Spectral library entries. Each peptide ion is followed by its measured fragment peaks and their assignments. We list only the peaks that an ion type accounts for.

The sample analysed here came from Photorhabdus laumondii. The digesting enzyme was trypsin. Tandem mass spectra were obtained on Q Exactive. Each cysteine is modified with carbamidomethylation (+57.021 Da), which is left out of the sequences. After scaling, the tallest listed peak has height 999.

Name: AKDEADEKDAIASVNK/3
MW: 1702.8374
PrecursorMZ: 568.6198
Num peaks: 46
129.103 999 y1-18
130.087 47 y1-17
147.113 78 y1
159.077 29 AS internal
183.113 35 b2-17
187.072 19 AD internal
187.107 26 SV internal
200.140 113 b2
217.082 28 DE-28 internal
243.146 20 y2-18
244.129 69 y2-17
245.077 72 DE internal
261.156 170 y2
315.167 53 b3
316.114 34 DEA internal
355.161 18 KDE-18 internal
360.224 41 y3
373.173 23 KDE internal
426.198 33 b4-18
431.142 31 DEAD internal
444.209 41 b4
447.256 90 y4
473.273 28 y9^2+
501.723 66 b9^2+
515.246 29 b5
518.294 216 y5
528.792 43 y10-18^2+
537.243 48 b10^2+
544.941 56 y15^3+
562.947 24 p-17^3+
593.783 18 b11^2+
630.273 101 b6
630.825 54 y12^2+
631.384 85 y6
632.380 30 y6 13C
672.815 24 b13^2+
686.343 20 y13-18^2+
695.348 50 y13^2+
702.416 85 y7
743.854 23 y14-18^2+
744.351 37 y14-17^2+
752.860 264 y14^2+
759.316 42 b7
817.441 168 y8
945.544 26 y9
1073.476 25 b10
Confidence: 99%

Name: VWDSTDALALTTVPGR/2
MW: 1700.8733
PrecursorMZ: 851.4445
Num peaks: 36
159.092 97 imm(W)
175.119 86 y1
232.142 40 y2
258.161 330 a2
286.155 352 b2
300.157 23 DAL internal
302.114 131 WD internal
312.167 92 y3-17
329.193 999 y3
371.136 14 WDS-18 internal
375.151 24 STDA internal
389.145 27 WDS internal
401.182 201 b3
419.141 30 DSTD internal
428.262 182 y4
529.310 211 y5
571.248 26 b5-18
630.358 448 y6
686.278 25 b6-18
704.293 32 b6
743.441 418 y7
747.332 24 a7
757.318 32 b7-18
775.324 80 b7
814.478 778 y8
888.415 48 b8
927.563 398 y9
941.434 38 b9-18
959.444 69 b9
998.601 282 y10
1072.531 33 b10
1113.628 344 y11
1214.674 203 y12
1301.706 274 y13
1398.718 49 y14-18
1416.735 633 y14
Confidence: 99%

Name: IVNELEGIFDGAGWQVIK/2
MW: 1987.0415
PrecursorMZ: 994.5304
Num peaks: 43
147.113 174 y1
185.165 334 a2
213.160 296 b2
214.119 108 VN internal
216.098 98 NE-28 internal
226.083 126 NE-18 internal
243.134 124 EL internal
244.093 612 NE internal
260.197 190 y2
300.155 93 LEG internal
327.203 377 b3
339.167 98 NEL-18 internal
343.162 233 VNE internal
357.177 456 NEL internal
359.266 148 y3
372.169 111 GWQ internal
428.252 168 a4
439.219 142 b4-17
456.246 656 b4
471.232 53 GWQV internal
486.219 180 NELE internal
487.325 225 y4
541.338 102 a5
569.332 148 b5
673.405 91 y5
698.374 97 b6
710.375 55 y13^2+
727.400 57 a7
730.427 291 y6
738.370 117 b7-17
755.393 241 b7
801.465 88 y7
858.485 558 y8
868.482 69 b8
973.512 330 y9
1120.581 999 y10
1233.666 159 y11
1290.688 764 y12
1401.716 95 y13-18
1419.731 516 y13
1532.815 179 y14
1533.818 192 y14 13C
1775.903 72 y16
Confidence: 99%

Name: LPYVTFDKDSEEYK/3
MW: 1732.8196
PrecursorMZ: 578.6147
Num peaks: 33
120.081 125 imm(F)
129.103 564 y1-18
130.087 229 y1-17
136.076 699 imm(Y)
147.113 405 y1
183.149 330 a2
211.145 175 b2
233.129 859 PY-28 internal
235.144 391 YV-28 internal
261.124 834 PY internal
263.139 183 YV internal
310.177 619 y2
360.192 275 PYV internal
374.207 71 b3
439.220 72 y3
461.242 107 PYVT internal
507.226 102 y8^2+
540.920 999 y13^3+
580.761 127 y9^2+
631.284 650 y10^2+
655.292 247 y5
671.813 81 y11-18^2+
680.818 799 y11^2+
723.333 87 PYVTFD internal
753.345 118 y12-18^2+
762.349 873 y12^2+
770.321 445 y6
810.876 521 y13^2+
898.412 225 y7
1013.446 255 y8
1160.512 256 y9
1261.561 473 y10
1360.632 169 y11
Confidence: 99%

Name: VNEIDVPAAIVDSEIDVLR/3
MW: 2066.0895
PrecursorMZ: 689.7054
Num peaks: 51
169.098 121 PA internal
175.119 123 y1
185.165 51 IV-28 internal
187.108 45 DV-28 internal
197.092 42 b2-17
213.160 31 IV internal
214.119 144 b2
215.103 70 DV internal
217.083 35 SE internal
240.135 161 PAA internal
244.093 67 NE internal
288.204 68 y2
326.135 26 b3-17
328.187 48 IDV internal
339.204 40 VPAA internal
340.151 37 EID-18 internal
343.162 163 b3
353.219 110 PAAI internal
357.177 53 NEI internal
358.160 30 EID internal
387.272 171 y3
439.219 28 b4-17
452.289 57 PAAIV internal
472.206 69 NEID internal
502.299 201 y4
553.258 32 b5-18
554.245 44 b5-17
567.315 106 PAAIVD internal
571.274 159 b5
615.384 317 y5
642.351 34 y12-17^2+
652.331 27 b6-18
653.315 76 b6-17
654.328 26 b6-17 13C
670.342 231 b6
699.385 46 y13^2+
744.427 174 y6
813.445 27 y7-18
831.458 511 y7
838.432 107 b8
891.455 30 b9-18
892.444 42 b9-17
909.470 283 b9
928.473 69 y8-18
946.486 999 y8
1022.556 67 b10
1027.546 70 y9-18
1045.555 599 y9
1158.643 118 y10
1229.681 51 y11
1397.765 64 y13
Confidence: 99%